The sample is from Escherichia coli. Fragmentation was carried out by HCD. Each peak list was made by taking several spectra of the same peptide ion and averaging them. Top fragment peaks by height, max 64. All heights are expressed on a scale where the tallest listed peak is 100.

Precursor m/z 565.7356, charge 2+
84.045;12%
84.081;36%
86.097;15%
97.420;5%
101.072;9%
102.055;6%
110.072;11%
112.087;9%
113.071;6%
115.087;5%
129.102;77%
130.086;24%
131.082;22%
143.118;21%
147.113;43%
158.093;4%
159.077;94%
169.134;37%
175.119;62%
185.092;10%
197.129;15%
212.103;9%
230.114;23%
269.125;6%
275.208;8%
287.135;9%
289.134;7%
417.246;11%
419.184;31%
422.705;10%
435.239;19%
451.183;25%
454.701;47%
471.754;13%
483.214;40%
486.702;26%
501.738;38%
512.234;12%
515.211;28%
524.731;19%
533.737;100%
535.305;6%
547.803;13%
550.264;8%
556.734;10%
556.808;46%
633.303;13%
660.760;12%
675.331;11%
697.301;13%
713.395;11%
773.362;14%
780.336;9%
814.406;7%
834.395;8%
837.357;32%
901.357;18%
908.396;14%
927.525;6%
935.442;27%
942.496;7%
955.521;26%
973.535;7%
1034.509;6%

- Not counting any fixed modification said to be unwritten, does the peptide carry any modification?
  Yes. Reportable: oxidation on M5, oxidation on M6 and carbamidomethylation on C8.

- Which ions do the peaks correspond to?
  y1 +K (147.113) | y2 +K (275.208) | y3 +C[Carbamidomethyl] (435.239) | y4 +D (550.264) | y5 +M[Oxidation] (697.301) | y7 +GM[Oxidation] (901.357) | y7²⁺ (451.183) | y8²⁺ +A (486.702) | y9²⁺ +G (515.211) | b2 +TG (159.077) | b3 +A (230.114) | b4 +G (287.135) | y1-H2O (129.102) | y1-NH3 (130.086) | y5-CH4SO (633.303) | y6-CH4SO (780.336) | y7-CH4SO (837.357) | y7-CH4SO²⁺ (419.184) | y8-CH4SO (908.396) | y8-CH4SO²⁺ (454.701) | y9-CH4SO²⁺ (483.214) | b3-H2O (212.103) | b4-H2O (269.125) | a2 (131.082) | prec-CH4SO²⁺ (533.737) | prec-H2O²⁺ (556.734) | immonium K-NH3 (84.081)

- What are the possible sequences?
    TGAGM[Oxidation]M[Oxidation]DC[Carbamidomethyl]KK (almost certain, 99%)

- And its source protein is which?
  Elongation factor Ts (tsf, P0A6P1), residues 16 to 25.

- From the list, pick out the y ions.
  y1, y2, y3, y4, y5, y7, y8 and y9.

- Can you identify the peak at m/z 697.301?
  The peak at m/z 697.301 is the ion y5, which here means the last 5 residues (MDCKK), charge 1+.

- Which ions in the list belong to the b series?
  b2, b3 and b4.